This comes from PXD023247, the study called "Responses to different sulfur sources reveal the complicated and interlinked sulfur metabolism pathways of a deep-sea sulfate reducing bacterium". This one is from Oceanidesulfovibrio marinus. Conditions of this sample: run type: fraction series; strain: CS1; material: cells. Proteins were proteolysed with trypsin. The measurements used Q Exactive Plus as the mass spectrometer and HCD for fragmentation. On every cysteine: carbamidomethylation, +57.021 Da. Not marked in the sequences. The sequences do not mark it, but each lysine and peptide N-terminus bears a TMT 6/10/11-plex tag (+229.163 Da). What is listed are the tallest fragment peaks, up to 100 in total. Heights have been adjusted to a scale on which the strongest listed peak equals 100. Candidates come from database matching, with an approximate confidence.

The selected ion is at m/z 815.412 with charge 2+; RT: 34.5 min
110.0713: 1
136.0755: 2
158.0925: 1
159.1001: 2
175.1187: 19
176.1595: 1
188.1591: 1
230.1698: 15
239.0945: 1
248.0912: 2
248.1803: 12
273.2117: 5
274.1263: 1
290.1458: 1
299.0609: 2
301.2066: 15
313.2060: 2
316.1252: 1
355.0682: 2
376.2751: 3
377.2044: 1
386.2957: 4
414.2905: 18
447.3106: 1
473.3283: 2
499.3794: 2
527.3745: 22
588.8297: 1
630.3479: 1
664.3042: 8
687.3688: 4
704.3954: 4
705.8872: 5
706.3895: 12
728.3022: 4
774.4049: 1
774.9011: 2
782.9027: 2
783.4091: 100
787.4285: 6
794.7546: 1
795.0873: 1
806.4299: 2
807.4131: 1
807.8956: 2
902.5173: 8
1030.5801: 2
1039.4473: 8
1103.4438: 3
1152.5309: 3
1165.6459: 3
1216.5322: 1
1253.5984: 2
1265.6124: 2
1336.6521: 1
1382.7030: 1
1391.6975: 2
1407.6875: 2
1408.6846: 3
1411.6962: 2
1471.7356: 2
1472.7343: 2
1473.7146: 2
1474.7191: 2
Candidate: AILPYDQYM(+15.99)DR
Conf.: 0.99
Modifications: oxidation on M9; Chemical formula: C70[13C]4H113N16[15N]O22S; Intensity explained: 71%; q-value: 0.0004; Species: Oceanidesulfovibrio marinus; Cleavage: one end was not made by the enzyme; Order not fixed by the main ion series: P4-D6, Y8-M9
Assignments:
* 136.0755 = immonium Y
* 158.0925 = y1-NH3+
* 175.1187 = y1+
* 230.1698 = tag ion
* 273.2117 = a1+
* 290.1458 = y2+
* 301.2066 = b1+
* 386.2957 = a2+
* 414.2905 = b2+
* 499.3794 = a3+
* 527.3745 = b3+
* 664.3042 = y5-CH4SO+
* 728.3022 = y5+
* 783.4091 = precursor-CH4SO++
* 902.5173 = b6+
* 1030.5801 = b7+
* 1039.4473 = y8-CH4SO+
* 1103.4438 = y8+
* 1152.5309 = y9-CH4SO+
* 1216.5322 = y9+
* 1265.6124 = y10-CH4SO+
* 1391.6975 = b10-CH4SO+